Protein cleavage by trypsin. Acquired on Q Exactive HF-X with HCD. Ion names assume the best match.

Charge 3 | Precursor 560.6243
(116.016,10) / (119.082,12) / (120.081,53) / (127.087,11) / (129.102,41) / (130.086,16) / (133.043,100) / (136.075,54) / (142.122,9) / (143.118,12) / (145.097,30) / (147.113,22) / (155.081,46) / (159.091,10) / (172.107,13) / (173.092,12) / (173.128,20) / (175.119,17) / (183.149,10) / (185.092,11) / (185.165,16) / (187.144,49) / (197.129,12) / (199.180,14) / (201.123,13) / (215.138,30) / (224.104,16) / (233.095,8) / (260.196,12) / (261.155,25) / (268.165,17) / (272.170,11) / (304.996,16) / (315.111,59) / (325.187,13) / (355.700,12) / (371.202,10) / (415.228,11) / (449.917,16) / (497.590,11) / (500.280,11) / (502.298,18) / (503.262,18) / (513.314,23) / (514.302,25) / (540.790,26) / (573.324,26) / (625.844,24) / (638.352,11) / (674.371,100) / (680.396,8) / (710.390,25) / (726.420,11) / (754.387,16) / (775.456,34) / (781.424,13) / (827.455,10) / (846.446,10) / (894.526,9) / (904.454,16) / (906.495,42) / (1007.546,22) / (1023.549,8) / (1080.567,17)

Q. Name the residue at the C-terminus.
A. It is lysine (K).

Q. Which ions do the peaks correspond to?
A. 147.113 (y1 +K), 261.155 (y2 +N), 502.298 (y4 +LQ), 710.390 (y6 +HA), 355.700 (y6(2+)), 781.424 (y7 +A), 894.526 (y8 +L), 1023.549 (y9 +E), 1080.567 (y10 +G), 540.790 (y10(2+)), 625.844 (y12(2+) +GL), 674.371 (y13(2+) +P), 449.917 (y13(3+)), 754.387 (y14(2+) +C(cam)), 503.262 (y14(3+)), 173.092 (b2 +AT), 129.102 (y1-H2O), 130.086 (y1-NH3), 371.202 (y3-H2O), 155.081 (b2-H2O), 315.111 (b3-H2O), 145.097 (a2), 268.165 (internal PGL), 325.187 (internal PGLG), 133.043 (immonium C(cam))

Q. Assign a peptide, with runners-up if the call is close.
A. {"ATC(cam)PGLGELAHALQNK": "secure, 99%"}